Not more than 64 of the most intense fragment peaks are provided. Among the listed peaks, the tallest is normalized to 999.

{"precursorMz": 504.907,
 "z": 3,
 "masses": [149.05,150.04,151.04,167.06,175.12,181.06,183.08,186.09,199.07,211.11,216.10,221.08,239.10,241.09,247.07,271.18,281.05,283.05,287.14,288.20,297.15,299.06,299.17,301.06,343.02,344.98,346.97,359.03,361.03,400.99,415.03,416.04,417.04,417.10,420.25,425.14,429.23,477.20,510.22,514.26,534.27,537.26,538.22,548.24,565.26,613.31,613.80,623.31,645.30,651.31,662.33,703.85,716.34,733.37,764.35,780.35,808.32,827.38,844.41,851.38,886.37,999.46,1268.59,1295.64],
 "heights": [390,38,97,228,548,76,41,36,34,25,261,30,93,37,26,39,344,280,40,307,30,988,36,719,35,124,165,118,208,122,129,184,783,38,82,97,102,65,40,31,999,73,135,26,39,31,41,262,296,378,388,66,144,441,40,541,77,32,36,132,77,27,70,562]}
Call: SQANLLEAQDMIR with an aluminium ion in place of three protons (+23.958 Da); the site is not settled
Assignment confidence: probable
Measured neutral mass: 1511.699 Da
Fragment ions: y1 at 175.12, y2 at 288.20, y4 at 534.27, y5 at 662.33, y6 at 733.37, y7 at 886.37, y8 at 999.46, y10^2 at 613.80, b2 at 216.10, b3 at 287.14, b5 at 514.26, b7 at 780.35, b8 at 851.38, y2-NH3 at 271.18, y5-NH3 at 645.30, y6-NH3 at 716.34, b2-NH3 at 199.07, int(ANL) at 299.17

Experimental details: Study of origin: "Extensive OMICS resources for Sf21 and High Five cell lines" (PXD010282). Organisms in this study: Spodoptera frugiperda and Trichoplusia ni. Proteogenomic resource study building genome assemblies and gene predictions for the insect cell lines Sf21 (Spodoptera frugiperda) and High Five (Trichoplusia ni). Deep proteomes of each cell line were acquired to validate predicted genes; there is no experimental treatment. Recorded for this sample: strain: High Five; material: cells; extract: tryptic peptides, high pH reversed-phase prefractionated; method: MaxQuant Andromeda peak list, HCD FTMS. Proteins were digested with trypsin. Fragments with a clear isotope pattern were recalculated as singly charged ions.